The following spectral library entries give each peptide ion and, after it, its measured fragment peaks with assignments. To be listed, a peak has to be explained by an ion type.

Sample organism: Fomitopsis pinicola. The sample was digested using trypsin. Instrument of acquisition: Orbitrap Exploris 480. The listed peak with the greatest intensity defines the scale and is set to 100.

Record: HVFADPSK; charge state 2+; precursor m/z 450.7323
[120.081,6] "F immonium"
[129.102,36] "y1-18"
[130.086,16] "y1-17"
[147.113,38] "y1"
[157.097,5] "internal-PS-28"
[185.092,8] "internal-PS"
[209.140,93] "a2"
[216.134,9] "y2-18"
[219.149,4] "internal-VF-28"
[234.145,30] "y2"
[237.135,72] "b2"
[247.145,4] "internal-VF"
[313.188,11] "y3-18"
[331.198,100] "y3"
[334.142,3] "internal-FAD"
[366.193,11] "b3-18"
[384.203,7] "b3"
[446.228,6] "y4"
[517.265,4] "y5"
[570.267,37] "b5"
[664.330,30] "y6"
[763.404,11] "y7"
ID confidence: 99%

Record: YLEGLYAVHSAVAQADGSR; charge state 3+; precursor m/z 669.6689
[136.076,100] "Y immonium"
[175.119,6] "y1"
[207.112,12] "internal-YA-28"
[235.107,5] "internal-YA"
[237.135,7] "internal-VH"
[249.160,69] "a2"
[277.154,16] "b2"
[300.155,6] "internal-LEG"
[319.173,18] "y3"
[334.177,6] "internal-GLY"
[405.214,4] "internal-GLYA"
[445.212,4] "b4-18"
[505.235,5] "y5"
[540.760,7] "y11-18(2+)"
[549.770,11] "y11(2+)"
[550.274,11] "y11(2+) M+1"
[599.301,4] "y12(2+)"
[704.335,14] "y7"
[716.353,7] "y14(2+)"
[801.409,9] "y16(2+)"
[803.402,6] "y8"
[856.924,7] "y17-18(2+)"
[865.927,10] "y17(2+)"
[866.421,13] "y17(2+) M+1"
[874.434,14] "y9"
[922.466,6] "y18(2+)"
[961.469,30] "y10"
[1098.526,32] "y11"
[1197.611,8] "y12"
[1268.632,4] "y13"
ID confidence: 99%